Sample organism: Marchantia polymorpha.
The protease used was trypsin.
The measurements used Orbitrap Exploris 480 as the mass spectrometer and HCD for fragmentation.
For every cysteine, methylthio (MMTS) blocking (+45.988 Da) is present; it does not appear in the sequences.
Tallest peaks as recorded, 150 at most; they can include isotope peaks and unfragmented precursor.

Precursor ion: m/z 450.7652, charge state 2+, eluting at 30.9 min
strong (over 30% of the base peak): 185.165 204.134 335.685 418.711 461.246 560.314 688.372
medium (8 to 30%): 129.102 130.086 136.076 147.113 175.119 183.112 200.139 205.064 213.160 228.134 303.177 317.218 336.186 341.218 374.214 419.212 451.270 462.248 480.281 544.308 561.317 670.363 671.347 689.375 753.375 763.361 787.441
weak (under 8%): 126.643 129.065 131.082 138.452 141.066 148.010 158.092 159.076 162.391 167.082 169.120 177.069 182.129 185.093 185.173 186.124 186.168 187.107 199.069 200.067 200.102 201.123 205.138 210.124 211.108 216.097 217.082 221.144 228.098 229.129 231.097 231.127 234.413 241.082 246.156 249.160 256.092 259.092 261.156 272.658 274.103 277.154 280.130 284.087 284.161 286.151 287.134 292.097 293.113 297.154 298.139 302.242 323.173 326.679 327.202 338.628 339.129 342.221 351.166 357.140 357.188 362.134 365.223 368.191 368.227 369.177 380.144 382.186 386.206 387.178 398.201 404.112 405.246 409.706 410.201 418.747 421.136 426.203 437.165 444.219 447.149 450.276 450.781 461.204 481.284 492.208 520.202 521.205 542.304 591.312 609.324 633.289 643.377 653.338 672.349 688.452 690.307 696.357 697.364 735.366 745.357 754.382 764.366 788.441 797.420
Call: IVQVSAGAR
Match confidence: near certain, 99%
Modified residues: none; Calculated mass: 899.5189 Da; Mass error: -3.3 ppm; Matched intensity: 58%; Observed mass: 899.516 Da
Marked peaks:
  129.065 int(AG)
  131.082 int(SA-CO)
  141.066 int(SA-H2O)
  158.092 y1-NH3
  159.076 int(SA)
  175.119 y1
  185.165 a2
  186.168 a2 iso1
  187.107 int(VS)
  200.102 int(AGA)
  200.139 int(VQ-CO)
  213.160 b2
  216.097 int(SAG)
  228.134 int(VQ)
  229.129 y2-NH3
  231.127 y5++
  246.156 y2
  286.151 y3-NH3
  287.134 int(SAGA)
  303.177 y3
  327.202 int(VQV)
  335.685 y7-H2O++
  336.186 y7-H2O++ iso1
  341.218 b3
  342.221 b3 iso1
  357.188 y4-NH3
  374.214 y4
  386.206 int(QVSA)
  444.219 y5-NH3
  461.246 y5
  462.248 y5 iso1
  542.304 y6-H2O
  560.314 y6
  561.317 y6 iso1
  670.363 y7-H2O
  671.347 y7-NH3
  672.349 y7-NH3 iso1
  688.372 y7
  689.375 y7 iso1
  787.441 y8
  788.441 y8 iso1
Apparently also in the isolation window: M[Oxidation]GSEYLGK, 2+, precursor 450.71. Ions: y1 147.113, y2 204.134, b2 205.064, b3 292.097, y3 317.218, b4 421.136, y4 480.281, y5 609.324, y6 696.357, y7 753.375